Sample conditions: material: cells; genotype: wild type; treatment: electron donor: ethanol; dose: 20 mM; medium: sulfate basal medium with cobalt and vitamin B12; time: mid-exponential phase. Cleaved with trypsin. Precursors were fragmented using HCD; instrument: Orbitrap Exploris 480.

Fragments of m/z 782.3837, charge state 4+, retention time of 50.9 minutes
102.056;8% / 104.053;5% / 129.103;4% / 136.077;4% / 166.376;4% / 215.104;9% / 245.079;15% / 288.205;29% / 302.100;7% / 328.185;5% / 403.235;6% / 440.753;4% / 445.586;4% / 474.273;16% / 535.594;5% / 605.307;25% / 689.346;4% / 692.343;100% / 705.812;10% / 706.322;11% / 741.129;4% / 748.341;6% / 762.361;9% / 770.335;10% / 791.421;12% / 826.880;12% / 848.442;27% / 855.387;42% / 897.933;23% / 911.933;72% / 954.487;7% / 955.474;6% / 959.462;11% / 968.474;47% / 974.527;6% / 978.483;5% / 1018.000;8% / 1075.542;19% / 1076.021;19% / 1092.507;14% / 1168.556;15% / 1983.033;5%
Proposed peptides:
1. DSDLTHTPMFHQIEGLLVDEGVSMADLR: 99%
Mods: none
Elemental formula: C134H212N36O46S2
Precursor error: +8.3 ppm
Matched intensity: 78%
Bonds covered: 15 of 27
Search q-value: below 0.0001
Protein match: Phenylalanine--tRNA ligase alpha subunit (pheS, A0A4P6HMY0)
Protein positions: 201-228
Marked peaks:
102.056;8% immonium E / 104.053;5% immonium M / 129.103;4% none / 136.077;4% none / 166.376;4% none / 215.104;9% internal VD / 245.079;15% internal DE / 288.205;29% y2 / 302.100;7% internal DEG / 328.185;5% none / 403.235;6% y3 / 440.753;4% none / 445.586;4% none / 474.273;16% y4 / 535.594;5% none / 605.307;25% y5 / 689.346;4% none / 692.343;100% y6 / 705.812;10% b12^2 / 706.322;11% none / 741.129;4% none / 748.341;6% none / 762.361;9% b13^2 / 770.335;10% b7 / 791.421;12% y7 / 826.880;12% b14^2 / 848.442;27% y8 / 855.387;42% b15^2 / 897.933;23% none / 911.933;72% b16^2 / 954.487;7% none / 955.474;6% none / 959.462;11% y9-18 / 968.474;47% b17^2 / 974.527;6% none / 978.483;5% none / 1018.000;8% b18^2 / 1075.542;19% none / 1076.021;19% none / 1092.507;14% y10 / 1168.556;15% b21^2 / 1983.033;5% none